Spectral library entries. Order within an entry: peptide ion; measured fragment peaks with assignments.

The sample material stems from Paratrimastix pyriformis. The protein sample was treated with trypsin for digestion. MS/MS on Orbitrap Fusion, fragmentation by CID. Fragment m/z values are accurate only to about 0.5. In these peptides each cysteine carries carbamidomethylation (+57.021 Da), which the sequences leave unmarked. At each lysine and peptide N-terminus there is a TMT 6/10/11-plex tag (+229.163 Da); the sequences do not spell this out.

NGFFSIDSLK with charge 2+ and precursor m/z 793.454
230.19;0.04
344.21;0.08 (b1)
376.34;0.20 (y1)
401.27;0.07 (b2)
489.36;0.06 (y2)
520.25;0.12 (a3)
548.27;0.19 (b3)
576.36;0.97 (y3)
577.53;0.06 (y3+i)
667.32;0.05 (a4)
691.42;0.18 (y4)
695.31;0.16 (b4)
714.50;0.05
754.39;0.03 (a5)
775.58;0.04
778.40;0.04
782.35;0.13 (b5)
784.74;0.57 (p-H2O^2)
804.49;0.05 (y5)
867.49;0.03 (a6)
877.53;0.05 (b6-H2O)
880.71;0.04
891.63;0.23 (y6)
895.45;0.08 (b6)
944.49;0.05
993.46;0.04 (b7-NH3)
1009.82;0.03
1010.64;1.00 (b7)
1038.69;0.23 (y7)
1097.64;0.08 (b8)
1185.72;0.06 (y8)
1192.70;0.05 (b9-H2O)
1210.76;0.10 (b9)
1242.82;0.11 (y9)
1356.88;0.10
1410.91;0.04
1427.84;0.24
1428.86;0.27
1430.90;0.05
1431.90;0.17
Conf.: near certain

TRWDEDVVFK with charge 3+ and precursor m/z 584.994
346.03;0.06
376.34;0.08 (y1)
394.73;0.38 (b4^2)
435.21;0.03
459.24;0.07
468.31;0.05
480.77;0.03
516.84;1.00 (b6^2)
523.33;0.32 (y2)
524.33;0.03 (y2+i)
525.18;0.06
535.28;0.08
536.21;0.03
552.22;0.03
553.27;0.03
562.63;0.03
563.78;0.04
566.31;0.22 (b7^2)
569.35;0.04
570.62;0.08
573.21;0.03
574.01;0.05
575.86;0.04
578.79;0.07
601.84;0.06
615.75;0.17 (b8^2)
616.68;0.03
622.34;0.15 (y3)
644.80;0.06
689.24;0.04
698.27;0.03
721.58;0.40 (y4)
734.39;0.03
790.35;0.03
798.25;0.05
799.21;0.13
799.99;0.15
836.43;0.06 (y5)
965.65;0.12 (y6)
1015.45;0.03
Conf.: near certain

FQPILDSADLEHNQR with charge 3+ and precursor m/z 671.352
230.25;0.20
344.27;0.29
358.29;0.21 (b4^2)
376.30;0.29
398.71;0.26 (y6^2)
417.25;0.35 (y3)
505.24;0.81 (b2)
515.51;0.28
526.04;0.30
535.19;0.39 (y9^2)
536.16;0.23
554.22;0.79 (y4)
592.90;0.30 (y10^2)
618.07;0.68
635.63;0.28
639.33;0.27
641.74;0.25
650.99;1.00
655.76;0.31
659.38;0.24
660.33;0.24
662.57;1.00
682.25;0.21
683.27;0.51 (y5)
684.33;0.20 (y5+i)
688.79;0.26
715.41;0.93 (b4)
727.12;0.31
732.35;0.39
769.52;0.23
770.29;0.21
798.40;0.23 (b12^2)
828.48;0.43 (b5)
911.44;0.41 (y7)
926.48;0.23 (b6-NH3)
943.59;0.36 (b6)
975.83;0.25
1184.63;0.27 (y10)
1186.76;0.19
1216.73;0.28 (b9)
Conf.: near certain